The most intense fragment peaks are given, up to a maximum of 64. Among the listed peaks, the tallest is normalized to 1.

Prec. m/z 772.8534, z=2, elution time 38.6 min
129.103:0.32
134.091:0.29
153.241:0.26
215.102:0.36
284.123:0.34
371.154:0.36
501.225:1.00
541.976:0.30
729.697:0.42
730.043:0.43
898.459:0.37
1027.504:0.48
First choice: [Acetyl]-ATSSEEGQVIGC[Carbamidomethyl]HK [90%]
Molecular formula: C62H101N19O25S; Calculated monoisotopic mass: 1543.6937 Da; Cleavages seen: 4 of 13; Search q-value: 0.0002; Source protein: Thioredoxin domain-containing protein (A0A3Q7GB48); Position in protein: 2-15; Precursor neutral mass: 1543.692 Da; Residues the ladder does not order: A1-T2, S3-E5, G7-I10, G11-K14
Identified fragments: 129.103 y1-H2O, 215.102 b2, 284.123 b3-H2O, 371.154 b4-H2O, 501.225 y4, 898.459 y8, 1027.504 y9

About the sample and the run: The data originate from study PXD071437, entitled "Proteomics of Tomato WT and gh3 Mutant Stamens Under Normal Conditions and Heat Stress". The sample was prepared from Solanum lycopersicum. Conditions of this sample: strain: Micro-Tom; material: stamens from 10 mm floral buds. Protease: trypsin. Note that the instrument was Q Exactive.